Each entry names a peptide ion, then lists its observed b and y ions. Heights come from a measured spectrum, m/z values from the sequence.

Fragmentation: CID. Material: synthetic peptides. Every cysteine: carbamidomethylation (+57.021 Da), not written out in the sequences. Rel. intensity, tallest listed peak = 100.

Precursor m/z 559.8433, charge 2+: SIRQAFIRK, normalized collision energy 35
201.123 5 b2
243.145 1 b4²⁺
282.187 1 y4²⁺
303.214 8 y2
352.198 1 b6²⁺
357.224 20 b3
408.740 1 b7²⁺
416.298 4 y3
459.785 4 y7²⁺
485.283 5 b4
486.791 100 b8²⁺
516.327 10 y8²⁺
563.366 1 y4
634.404 15 y5
703.389 15 b6
762.462 22 y6
816.473 28 b7
918.563 1 y7
972.574 4 b8

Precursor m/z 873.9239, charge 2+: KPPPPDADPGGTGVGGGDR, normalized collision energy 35
290.146 1 y2
323.208 1 b3
347.167 1 y3
388.188 1 y9²⁺
404.189 1 y4
420.261 1 b4
458.232 1 b9²⁺
461.210 1 y5
465.225 1 y11²⁺
515.254 1 b11²⁺
517.313 1 b5
558.257 1 y13²⁺
560.279 1 y6
594.288 4 b13²⁺
617.300 1 y7
632.340 10 b6
643.822 1 b14²⁺
664.297 3 y15²⁺
672.333 1 b15²⁺
703.377 2 b7
712.824 21 y16²⁺
718.348 1 y8
729.355 1 b17²⁺
761.350 64 y17²⁺
775.369 1 y9
809.876 77 y18²⁺
818.404 48 b8
832.391 1 y10
915.457 1 b9
929.444 100 y11
1029.500 1 b11
1044.470 2 y12
1115.508 13 y13
1130.548 1 b12
1187.569 1 b13
1230.535 1 y14
1286.638 1 b14
1327.587 4 y15
1343.659 1 b15
1424.640 11 y16
1457.702 1 b17
1521.693 13 y17
1572.729 3 b18
1618.746 1 y18

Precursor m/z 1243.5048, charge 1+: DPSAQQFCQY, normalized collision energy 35
371.156 1 b4
470.170 4 y3
499.215 5 b5
617.239 5 y4
627.273 23 b6
745.297 14 y5
774.342 60 b7
873.356 13 y6
934.372 44 b8
944.393 10 y7
1031.425 10 y8
1062.431 100 b9
1128.478 10 y9

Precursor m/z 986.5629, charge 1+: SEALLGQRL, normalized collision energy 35
288.119 3 b3
288.203 3 y2
401.203 4 b4
416.262 1 y3
473.283 3 y4
514.287 3 b5
571.309 1 b6
586.367 4 y5
699.367 5 b7
699.451 5 y6
770.488 100 y7
855.468 24 b8
899.531 2 y8

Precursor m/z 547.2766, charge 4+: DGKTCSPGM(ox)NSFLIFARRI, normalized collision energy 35
172.452 1 y4³⁺
173.056 1 b2
201.603 1 b4²⁺
221.475 1 y5³⁺
222.656 1 y3²⁺
258.174 2 y4²⁺
259.169 1 y6³⁺
281.618 3 b5²⁺
288.203 1 y2
301.151 4 b3
345.887 1 y8³⁺
373.661 3 b7²⁺
388.250 3 y6²⁺
402.171 14 b8²⁺
402.198 14 b4
412.912 4 y10³⁺
444.793 5 y7²⁺
461.924 11 y11³⁺
480.931 2 y12³⁺
518.327 26 y8²⁺
532.710 5 b10²⁺
542.292 1 y14³⁺
562.229 48 b5
576.226 9 b11²⁺
595.636 3 y15³⁺
618.864 66 y10²⁺
633.634 4 b17³⁺
649.261 70 b6
662.410 1 y5
672.017 12 y17³⁺
685.668 4 b18³⁺
691.024 6 y18³⁺
692.382 58 y11²⁺
706.303 3 b13²⁺
720.893 48 y12²⁺
746.314 1 b7
762.845 1 b14²⁺
769.419 100 y13²⁺
775.494 1 y6
803.335 5 b8
812.935 8 y14²⁺
836.379 1 b15²⁺
888.578 1 y7
943.474 1 y16²⁺
949.948 1 b17²⁺
950.371 1 b9
1007.522 1 y17²⁺
1035.646 1 y8
1064.414 1 b10

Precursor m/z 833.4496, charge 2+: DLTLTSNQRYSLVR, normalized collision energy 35
274.187 1 y2
330.166 2 b3
387.271 1 y3
443.250 1 b4
461.267 1 y7²⁺
474.303 3 y4
515.270 1 b9²⁺
518.288 1 y8²⁺
544.298 1 b5
561.804 2 y9²⁺
612.328 2 y10²⁺
631.330 1 b6
637.367 6 y5
640.318 1 b11²⁺
668.870 2 y11²⁺
696.859 1 b12²⁺
719.394 3 y12²⁺
745.373 1 b7
746.394 1 b13²⁺
775.936 100 y13²⁺
793.468 2 y6
873.431 1 b8
921.526 1 y7
1029.532 3 b9
1035.569 1 y8
1122.601 1 y9
1192.596 1 b10
1223.649 1 y10
1279.628 2 b11
1336.733 1 y11
1392.712 3 b12
1437.781 1 y12
1491.780 11 b13

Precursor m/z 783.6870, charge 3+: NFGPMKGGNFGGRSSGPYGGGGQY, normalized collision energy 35
262.119 4 b2
310.140 2 y2
319.140 3 b3
338.168 1 b6²⁺
367.161 2 y3
395.189 1 b8²⁺
416.193 1 b4
424.183 2 y4
452.211 1 b9²⁺
481.204 4 y5
525.745 2 b10²⁺
538.226 16 y6
547.233 1 b5
554.256 1 b11²⁺
582.766 1 b12²⁺
593.268 1 y12²⁺
621.779 2 y13²⁺
650.289 4 y14²⁺
660.817 14 b13²⁺
675.328 8 b6
701.289 1 y7
704.333 12 b14²⁺
723.823 32 y15²⁺
732.350 1 b7
747.849 17 b15²⁺
776.360 1 b16²⁺
789.371 1 b8
798.342 6 y8
809.356 1 y17²⁺
824.886 3 b17²⁺
837.866 2 y18²⁺
855.363 8 y9
901.914 3 y19²⁺
903.414 3 b9
906.418 100 b18²⁺
934.928 36 b19²⁺
942.395 4 y10
963.439 28 b20²⁺
967.434 1 y20²⁺
991.950 33 b21²⁺
1015.961 28 y21²⁺
1020.461 28 b22²⁺
1029.427 5 y11
1044.471 60 y22²⁺
1050.483 2 b10
1084.490 60 b23²⁺
1107.504 1 b11
1118.005 1 y23²⁺
1164.526 1 b12
1185.528 1 y12
1242.550 1 y13
1299.571 2 y14
1446.640 1 y15
1494.691 1 b15
1551.712 1 b16

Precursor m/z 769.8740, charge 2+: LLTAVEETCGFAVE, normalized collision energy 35
227.175 2 b2
247.129 6 y2
318.166 10 y3
328.223 9 b3
399.260 3 b4
465.234 6 y4
498.329 41 b5
522.256 11 y5
627.371 32 b6
682.286 49 y6
756.414 51 b7
783.334 25 y7
857.461 16 b8
912.377 30 y8
1017.492 16 b9
1041.419 57 y9
1074.514 10 b10
1140.488 11 y10
1211.525 9 y11
1221.582 52 b11
1292.619 100 b12
1312.573 2 y12
1391.688 31 b13
1425.657 2 y13

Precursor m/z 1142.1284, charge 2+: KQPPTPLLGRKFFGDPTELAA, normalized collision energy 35
354.214 1 b3
403.219 1 y4
451.266 1 b4
504.266 1 y5
552.314 1 b5
598.303 1 y11²⁺
601.319 17 y6
649.367 1 b6
676.354 1 y12²⁺
682.414 2 b12²⁺
716.346 1 y7
761.407 1 y14²⁺
762.451 1 b7
773.368 1 y8
784.459 1 b14²⁺
841.972 9 b15²⁺
866.475 3 y16²⁺
875.535 1 b8
890.499 2 b16²⁺
920.436 3 y9
932.556 2 b9
941.023 3 b17²⁺
965.525 5 y18²⁺
1005.544 14 b18²⁺
1014.052 100 y19²⁺
1062.086 14 b19²⁺
1067.504 3 y10
1078.081 12 y20²⁺
1088.657 8 b10
1097.605 28 b20²⁺
1195.599 2 y11
1216.752 3 b11
1351.700 1 y12
1363.821 2 b12
1408.722 4 y13
1510.889 3 b13
1521.806 3 y14
1567.911 1 b14
1634.890 1 y15
1682.938 41 b15
1731.943 4 y16
1779.990 1 b16
1832.990 1 y17
1930.043 2 y18

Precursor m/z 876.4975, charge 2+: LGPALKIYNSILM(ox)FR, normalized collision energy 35
268.166 1 b3
322.187 6 y2
339.203 15 b4
347.237 1 b7²⁺
452.287 34 b5
469.223 12 y3
529.306 2 b10²⁺
530.268 1 y8²⁺
580.382 12 b6
582.307 18 y4
585.848 1 b11²⁺
642.390 3 b12²⁺
650.858 15 y10²⁺
693.466 49 b7
695.391 14 y5
707.400 19 y11²⁺
782.423 24 y6
789.442 16 b14²⁺
791.445 84 y13²⁺
819.955 18 y14²⁺
856.529 34 b8
896.466 34 y7
970.572 14 b9
1057.604 10 b10
1059.529 100 y8
1170.688 16 b11
1172.613 85 y9
1283.772 17 b12
1300.708 52 y10
1413.792 7 y11
1430.808 8 b13
1484.829 1 y12
1577.876 9 b14
1581.882 1 y13

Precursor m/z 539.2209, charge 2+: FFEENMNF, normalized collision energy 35
166.086 23 y1
280.129 47 y2
295.144 14 b2
411.170 31 y3
424.187 36 b3
525.213 70 y4
553.229 36 b4
654.255 22 y5
667.272 41 b5
783.298 16 y6
798.313 91 b6
912.356 100 b7
930.366 9 y7

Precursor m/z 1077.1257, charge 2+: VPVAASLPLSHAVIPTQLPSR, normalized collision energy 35
359.204 3 y3
438.271 2 b5
472.288 2 y4
525.303 3 b6
541.322 2 y10²⁺
572.330 4 b12²⁺
600.346 4 y5
638.387 7 b7
653.367 1 y12²⁺
701.394 2 y6
735.440 3 b8
758.436 6 y14²⁺
777.456 1 b16²⁺
798.447 100 y7
814.978 33 y15²⁺
841.485 1 b17²⁺
848.524 4 b9
858.494 4 y16²⁺
894.012 6 y17²⁺
911.531 29 y8
929.531 17 y18²⁺
935.556 5 b10
946.554 4 b19²⁺
1010.599 20 y9
1027.591 9 y20²⁺
1081.636 4 y10
1143.652 14 b12
1218.695 18 y11
1242.720 25 b13
1305.727 15 y12
1355.805 60 b14
1418.811 4 y13
1452.857 3 b15
1515.864 97 y14
1553.905 1 b16
1628.948 6 y15
1681.964 5 b17
1715.980 6 y16
1787.017 2 y17
1795.048 7 b18
1858.055 1 y18
1957.123 1 y19
1979.132 4 b20

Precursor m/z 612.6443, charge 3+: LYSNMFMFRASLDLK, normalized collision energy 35
260.197 6 y2
277.155 6 b2
288.174 1 y5²⁺
364.187 1 b3
375.224 1 y3
401.743 1 y7²⁺
475.277 1 y8²⁺
478.230 1 b4
488.308 1 y4
540.797 2 y9²⁺
575.340 2 y5
609.270 1 b5
614.331 1 y10²⁺
646.377 1 y6
674.812 1 b11²⁺
679.852 3 y11²⁺
731.354 1 b12²⁺
736.873 2 y12²⁺
756.339 1 b6
780.389 100 y13²⁺
788.868 7 b13²⁺
802.478 1 y7
845.410 1 b14²⁺
861.921 10 y14²⁺
887.379 1 b7
949.547 1 y8
1034.447 1 b8
1080.587 1 y9
1190.549 1 b9
1227.655 1 y10
1261.586 1 b10
1472.739 1 y12

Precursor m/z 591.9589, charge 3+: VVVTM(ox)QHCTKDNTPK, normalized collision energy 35
199.144 7 b2
230.132 1 y4²⁺
244.166 2 y2
298.213 3 b3
345.213 1 y3
399.260 1 b4
402.217 1 y7²⁺
406.210 1 b7²⁺
459.256 5 y4
482.232 4 y8²⁺
486.225 2 b8²⁺
536.749 3 b9²⁺
546.296 4 b5
550.761 8 y9²⁺
574.283 13 y5
600.797 1 b10²⁺
614.791 3 y10²⁺
658.310 5 b11²⁺
674.354 2 b6
688.308 9 y11²⁺
702.378 1 y6
715.332 2 b12²⁺
738.832 34 y12²⁺
765.856 2 b13²⁺
788.366 100 y13²⁺
803.426 2 y7
811.413 1 b7
814.382 3 b14²⁺
837.901 7 y14²⁺
963.456 1 y8
971.444 1 b8
1072.491 1 b9
1100.515 1 y9
1200.586 1 b10
1315.613 1 b11